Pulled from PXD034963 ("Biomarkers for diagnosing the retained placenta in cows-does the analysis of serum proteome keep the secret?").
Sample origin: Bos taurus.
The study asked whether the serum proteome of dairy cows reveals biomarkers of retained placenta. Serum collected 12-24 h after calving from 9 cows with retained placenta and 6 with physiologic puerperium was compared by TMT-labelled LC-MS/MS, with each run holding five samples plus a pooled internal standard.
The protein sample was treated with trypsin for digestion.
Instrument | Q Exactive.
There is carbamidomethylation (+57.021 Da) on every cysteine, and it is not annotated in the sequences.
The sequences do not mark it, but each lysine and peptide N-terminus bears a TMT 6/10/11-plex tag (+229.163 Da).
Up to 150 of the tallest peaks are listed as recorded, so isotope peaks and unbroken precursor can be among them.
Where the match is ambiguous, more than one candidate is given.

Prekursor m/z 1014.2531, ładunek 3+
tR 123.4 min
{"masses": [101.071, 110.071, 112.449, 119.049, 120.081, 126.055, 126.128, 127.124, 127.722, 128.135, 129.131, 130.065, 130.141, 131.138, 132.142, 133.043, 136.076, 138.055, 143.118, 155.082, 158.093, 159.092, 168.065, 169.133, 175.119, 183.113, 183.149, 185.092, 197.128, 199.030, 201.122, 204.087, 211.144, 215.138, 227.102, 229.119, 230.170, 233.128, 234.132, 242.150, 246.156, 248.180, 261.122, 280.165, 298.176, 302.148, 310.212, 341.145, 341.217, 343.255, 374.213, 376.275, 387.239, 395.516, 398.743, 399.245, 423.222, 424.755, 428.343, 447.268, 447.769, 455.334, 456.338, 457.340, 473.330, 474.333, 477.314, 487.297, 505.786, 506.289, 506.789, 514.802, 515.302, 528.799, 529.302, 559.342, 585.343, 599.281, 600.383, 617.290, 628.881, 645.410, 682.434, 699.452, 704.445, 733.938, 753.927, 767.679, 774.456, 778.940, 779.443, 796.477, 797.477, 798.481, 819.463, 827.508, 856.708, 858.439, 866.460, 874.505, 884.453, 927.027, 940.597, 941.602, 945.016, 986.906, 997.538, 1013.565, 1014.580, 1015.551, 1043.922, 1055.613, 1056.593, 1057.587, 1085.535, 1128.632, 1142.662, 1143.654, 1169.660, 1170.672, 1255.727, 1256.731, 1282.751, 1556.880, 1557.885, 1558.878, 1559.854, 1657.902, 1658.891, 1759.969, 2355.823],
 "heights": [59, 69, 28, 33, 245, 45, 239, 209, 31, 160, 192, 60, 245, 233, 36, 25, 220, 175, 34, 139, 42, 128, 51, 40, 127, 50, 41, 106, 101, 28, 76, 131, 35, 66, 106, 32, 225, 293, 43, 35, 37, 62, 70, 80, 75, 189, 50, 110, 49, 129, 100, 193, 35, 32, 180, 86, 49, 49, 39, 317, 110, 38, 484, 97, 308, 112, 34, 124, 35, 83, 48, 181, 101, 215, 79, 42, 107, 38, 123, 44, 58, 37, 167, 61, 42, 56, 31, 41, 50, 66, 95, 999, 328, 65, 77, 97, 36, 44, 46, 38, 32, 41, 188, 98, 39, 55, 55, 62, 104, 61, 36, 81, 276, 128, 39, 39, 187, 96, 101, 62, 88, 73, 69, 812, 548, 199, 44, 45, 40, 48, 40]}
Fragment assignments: 175.119 = y1 +R; 246.156 = y2 +A; 374.213 = y3 +Q; 487.297 = y4 +I; 600.383 = y5 +I; 699.452 = y6 +V; 827.508 = y7 +Q; 940.597 = y8 +I; 1055.613 = y9 +D; 1142.662 = y10 +S; 1255.727 = y11 +L; 1556.880 = y14 +PGF; 778.940 = y14^2; 343.255 = b1 +I; 456.338 = b2 +I; 682.434 = b4 +PE; 796.477 = b5 +N; 1056.593 = b7 +PY; 1282.751 = b9 +IL; 158.093 = y1-17; 779.443 = b5-17; 428.343 = a2; 155.082 = internal PG; 183.113 = internal LS-18; 183.149 = internal IP-28; 197.128 = internal LT-18; 201.122 = internal LS; 211.144 = internal IP; 215.138 = internal LT; 227.102 = internal PE; 229.119 = internal DI; 233.128 = internal PY-28; 242.150 = internal IQ; 261.122 = internal PY; 302.148 = internal PGF; 341.145 = internal PEN; 341.217 = internal IQV; 617.290 = internal PGFLSD; 101.071 = imm. Q; 120.081 = imm. F; 136.076 = imm. Y; 230.170 = whole tag; 126.128 = tag reporter; 127.124 = tag reporter; 128.135 = tag reporter; 129.131 = tag reporter; 130.141 = tag reporter; 131.138 = tag reporter; 132.142 = tag reporter+i; 234.132 = internal PY-28+i; 457.340 = b2+i; 797.477 = b5+i; 798.481 = b5+2i; 941.602 = y8+i; 1057.587 = b7+i; 1256.731 = y11+i; 1557.885 = y14+i; 1558.878 = y14+2i
First choice: IIPENPYILTTPGFLSDIQVIIQAR
Estimated probability: 90%
Modified residues: only the fixed ones | Elemental formula: C139[13C]4H231N32[15N]O39 | Calculated monoisotopic mass: 3039.7211 Da | Mass error: +5.4 ppm